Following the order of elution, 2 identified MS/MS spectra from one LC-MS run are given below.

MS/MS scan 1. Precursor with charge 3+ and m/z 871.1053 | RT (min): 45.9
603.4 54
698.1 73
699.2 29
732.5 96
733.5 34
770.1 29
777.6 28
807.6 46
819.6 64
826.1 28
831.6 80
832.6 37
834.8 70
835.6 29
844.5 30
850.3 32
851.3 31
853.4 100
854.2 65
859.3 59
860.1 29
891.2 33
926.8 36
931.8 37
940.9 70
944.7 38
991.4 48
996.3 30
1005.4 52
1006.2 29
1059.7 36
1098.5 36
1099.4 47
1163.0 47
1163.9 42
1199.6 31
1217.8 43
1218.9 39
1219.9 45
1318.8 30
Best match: LQVEHPVTEM[Oxidation]ITGTDLVEWQ[Deamidated]LR
Match probability: 90%
Not ruled out: n/a
Elemental formula: C115H183N29O38S | Monoisotopic mass: 2610.3000 Da | Explained intensity: 50% | Source protein: Methylcrotonoyl-CoA carboxylase subunit alpha, mitochondrial (MCCC1, Q96RQ3)
What each peak is:
m/z 603.4: y4
m/z 698.1: b12^2
m/z 732.5: y5
m/z 733.5: y5 iso1
m/z 831.6: y6
m/z 832.6: y6 iso1
m/z 834.8: b15^2
m/z 891.2: b16^2
m/z 940.9: b17^2
m/z 944.7: y7
m/z 996.3: b18-H2O^2
m/z 1005.4: b18^2
m/z 1059.7: y8
m/z 1098.5: b19^2
m/z 1163.0: b20^2
m/z 1217.8: y10
m/z 1218.9: y10 iso1
m/z 1318.8: y11

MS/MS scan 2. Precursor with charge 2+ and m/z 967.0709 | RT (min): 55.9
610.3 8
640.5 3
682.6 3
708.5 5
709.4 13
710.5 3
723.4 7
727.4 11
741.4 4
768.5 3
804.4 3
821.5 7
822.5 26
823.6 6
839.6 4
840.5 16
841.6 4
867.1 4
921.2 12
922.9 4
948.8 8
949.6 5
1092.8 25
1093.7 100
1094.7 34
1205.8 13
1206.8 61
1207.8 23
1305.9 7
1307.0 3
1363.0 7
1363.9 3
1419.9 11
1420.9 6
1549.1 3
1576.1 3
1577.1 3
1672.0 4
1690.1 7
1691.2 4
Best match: VTIAQ[Deamidated]GGVLPN[Deamidated]IQAVLLPK
Match probability: 85%
Not ruled out: VTIAQ[Deamidated]GGVLPNIQ[Deamidated]AVLLPK (confidence 15%)
The doubt is over which residue is modified.
Elemental formula: C89H153N21O26 | Monoisotopic mass: 1932.1296 Da | Explained intensity: 76%
What each peak is, assuming the first:
m/z 610.3: b7-H2O
m/z 640.5: y6
m/z 709.4: b8-H2O
m/z 727.4: b8
m/z 768.5: y7
m/z 822.5: b9-H2O
m/z 840.5: b9
m/z 841.6: b9 iso1
m/z 867.1: y17^2
m/z 1093.7: y10
m/z 1094.7: y10 iso1
m/z 1206.8: y11
m/z 1207.8: y11 iso1
m/z 1305.9: y12
m/z 1307.0: y12 iso1
m/z 1363.0: y13
m/z 1363.9: y13 iso1
m/z 1419.9: y14
m/z 1420.9: y14 iso1
m/z 1577.1: b16
m/z 1672.0: b17-H2O
m/z 1690.1: b17
m/z 1691.2: b17 iso1

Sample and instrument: Source organism: Homo sapiens. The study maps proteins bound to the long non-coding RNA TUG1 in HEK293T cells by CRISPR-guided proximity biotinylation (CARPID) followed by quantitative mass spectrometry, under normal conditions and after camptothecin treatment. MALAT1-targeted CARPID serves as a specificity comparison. Sample conditions: strain: HEK293T; material: cells; treatment: bait: MALAT1-targeting guide RNA; method: CARPID proximity labelling, LC-MS/MS. Digestion: trypsin. Fragment tolerance: 0.5 m/z.